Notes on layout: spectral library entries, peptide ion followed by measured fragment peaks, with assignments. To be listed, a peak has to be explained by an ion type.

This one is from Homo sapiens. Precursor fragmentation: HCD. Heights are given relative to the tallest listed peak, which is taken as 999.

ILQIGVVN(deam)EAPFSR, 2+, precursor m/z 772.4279
[101.071, 324] imm Q
[102.056, 28] imm E
[120.081, 185] imm F
[141.102, 31] internal-AP-CO
[143.118, 36] internal-IG-CO
[169.097, 36] internal-AP
[171.113, 25] internal-IG
[175.119, 122] y1
[199.181, 290] a2
[214.155, 126] internal-LQ-CO
[227.176, 240] b2
[242.150, 203] internal-LQ
[270.182, 51] internal-IGV
[299.172, 38] internal-QIG
[355.234, 544] b3
[398.240, 36] internal-QIGV
[412.256, 37] internal-LQIG
[440.324, 28] a4
[468.319, 44] b4
[489.246, 48] y4-NH3
[506.273, 193] y4
[525.340, 33] b5
[577.310, 180] y5
[624.409, 37] b6
[650.339, 118] y12-H2O^2
[688.345, 29] y6-H2O
[706.354, 222] y6
[821.380, 342] y7
[920.448, 584] y8
[1019.518, 212] y9
[1076.539, 999] y10
[1189.622, 440] y11
[1300.663, 51] y12-NH3
[1317.680, 85] y12
Probability correct: 99%

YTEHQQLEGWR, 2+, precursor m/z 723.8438
[110.072, 592] imm H
[136.076, 236] imm Y
[159.093, 120] imm W
[175.119, 433] y1
[237.125, 108] a2
[244.107, 83] internal-GW
[247.109, 242] b2-H2O
[248.115, 89] b2-H2O isotope
[249.100, 491] internal-EH-H2O
[266.125, 249] internal-HQ
[267.109, 302] internal-EH
[376.152, 92] b3-H2O
[395.171, 96] internal-EHQ
[401.194, 99] y3-NH3
[418.221, 999] y3
[527.274, 133] y8^2
[531.220, 122] b4
[547.266, 507] y4
[659.284, 133] b5
[660.351, 620] y5
[770.401, 135] y6-H2O
[771.388, 126] y6-NH3
[788.410, 708] y6
[898.450, 136] y7-H2O
[899.442, 513] y7-NH3
[916.464, 876] y7
[1053.521, 426] y8
[1182.569, 107] y9
Probability correct: 99%

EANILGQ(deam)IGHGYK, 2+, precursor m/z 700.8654
[102.056, 102] a1
[110.072, 144] imm H
[129.103, 80] y1-H2O
[130.087, 49] y1-NH3
[147.114, 97] y1
[173.093, 178] a2
[183.077, 313] b2-H2O
[186.088, 114] internal-AN
[195.089, 96] internal-GH
[200.140, 415] internal-NI-CO
[201.088, 233] b2
[228.135, 230] internal-NI
[243.135, 39] internal-Q(deam)I
[252.109, 58] internal-GHG
[287.137, 40] a3
[297.121, 801] b3-H2O
[299.173, 56] internal-ANI
[300.157, 44] internal-LGQ(deam)
[308.172, 54] internal-IGH
[310.178, 49] y2
[315.132, 903] b3
[341.220, 54] internal-NIL
[357.179, 35] internal-GQ(deam)IG
[367.200, 223] y3
[400.221, 188] a4
[410.205, 93] b4-H2O
[415.175, 45] internal-GHGY
[428.216, 175] b4
[504.259, 253] y4
[561.281, 362] y5
[674.366, 296] y6
[803.410, 80] y7
[860.432, 999] y8
[973.516, 772] y9
[1086.599, 95] y10
[1200.647, 49] y11
Probability correct: 99%

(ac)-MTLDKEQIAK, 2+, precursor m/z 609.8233
[129.102, 604] y1-H2O
[130.086, 420] y1-NH3
[146.063, 321] a1
[147.113, 467] y1
[174.058, 207] b1
[187.144, 617] internal-TL-CO
[200.139, 117] y2-H2O
[201.123, 46] y2-NH3
[215.139, 170] internal-TL
[218.149, 538] y2
[244.128, 101] internal-DK
[257.095, 455] b2-H2O
[258.108, 88] internal-EQ
[275.105, 707] b2
[330.165, 234] internal-TLD
[331.233, 160] y3
[353.180, 120] internal-EQI-H2O
[358.719, 128] y6^2
[370.178, 197] b3-H2O
[371.190, 94] internal-EQI
[416.230, 225] y7^2
[435.706, 51] b7-H2O^2
[441.284, 50] y4-H2O
[442.269, 58] y4-NH3
[459.292, 153] y4
[472.774, 172] y8^2
[485.206, 161] b4-H2O
[499.286, 166] internal-KEQI
[501.229, 108] internal-DKEQ
[503.219, 49] b4
[523.298, 394] y9^2
[570.325, 177] y5-H2O
[588.336, 252] y5
[600.819, 141] prec-H2O^2
[716.431, 517] y6
[742.342, 155] b6-H2O
[760.355, 105] b6
[831.456, 999] y7
[888.411, 289] b7
[944.540, 317] y8
[1045.588, 324] y9
Probability correct: 99%

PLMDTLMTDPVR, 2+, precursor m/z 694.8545
[169.135, 36] internal-PV-CO
[175.120, 127] y1
[183.151, 910] a2
[197.130, 12] internal-PV
[211.146, 708] b2
[217.138, 35] internal-LM-CO
[245.134, 18] internal-LM
[247.077, 25] internal-MD
[312.159, 11] internal-DPV
[330.114, 32] internal-MDT-H2O
[330.169, 19] internal-DTL
[342.188, 105] b3
[348.126, 35] internal-MDT
[353.233, 26] y3-H2O
[354.216, 74] y3-NH3
[360.161, 27] internal-LMD
[371.243, 999] y3
[457.216, 295] b4
[461.209, 38] internal-LMDT
[469.247, 22] y4-NH3
[486.273, 75] y4
[540.252, 90] b5-H2O
[558.265, 83] b5
[587.320, 222] y5
[643.353, 50] a6
[653.340, 48] b6-H2O
[671.351, 78] b6
[685.852, 57] prec-H2O^2
[701.336, 10] y6-NH3
[718.361, 428] y6
[802.394, 24] b7
[831.445, 307] y7
[885.424, 18] b8-H2O
[932.495, 384] y8
[1000.450, 22] b9-H2O
[1018.468, 62] b9
[1029.515, 40] y9-H2O
[1047.522, 536] y9
[1160.546, 64] y10-H2O
[1178.564, 911] y10
[1291.648, 211] y11
Probability correct: 99%